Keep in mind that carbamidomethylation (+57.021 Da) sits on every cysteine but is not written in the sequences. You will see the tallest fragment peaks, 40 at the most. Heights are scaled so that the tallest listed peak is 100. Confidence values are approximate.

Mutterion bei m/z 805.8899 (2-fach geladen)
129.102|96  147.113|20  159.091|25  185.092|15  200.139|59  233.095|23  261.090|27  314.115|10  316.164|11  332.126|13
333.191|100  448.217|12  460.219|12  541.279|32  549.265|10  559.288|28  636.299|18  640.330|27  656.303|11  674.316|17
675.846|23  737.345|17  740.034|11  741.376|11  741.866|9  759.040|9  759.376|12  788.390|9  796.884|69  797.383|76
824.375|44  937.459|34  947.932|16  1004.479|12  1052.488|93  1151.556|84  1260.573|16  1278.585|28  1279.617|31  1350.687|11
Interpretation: [Acetyl]-M[Oxidation]AAKVDLSTSTDWK
P(correct): 0.99
Mods: acetylation on the N-terminus and oxidation on M1
Calculated mass: 1609.7658 Da
Precursor mass error: -0.3 ppm
Precursor neutral mass: 1609.765 Da
Stretches of unproven order: M1-A2
Peak labels:
m/z 129.102: y1-H2O
m/z 147.113: y1
m/z 159.091: immonium W
m/z 200.139: AK internal
m/z 233.095: a2
m/z 261.090: b2
m/z 314.115: b3-H2O
m/z 316.164: y2-NH3
m/z 332.126: b3
m/z 333.191: y2
m/z 448.217: y3
m/z 460.219: b4
m/z 541.279: b5-H2O
m/z 549.265: y4
m/z 559.288: b5
m/z 636.299: y5
m/z 640.330: y11^2+
m/z 656.303: b6-H2O
m/z 674.316: b6
m/z 675.846: y12^2+
m/z 737.345: y6
m/z 796.884: precursor-H2O^2+
m/z 797.383: precursor-H2O^2+ 13C
m/z 824.375: y7
m/z 937.459: y8
m/z 1052.488: y9
m/z 1151.556: y10
m/z 1260.573: b12-H2O
m/z 1278.585: b12
m/z 1350.687: y12

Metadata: Sample organism: Homo sapiens. Fragmentation mode: HCD.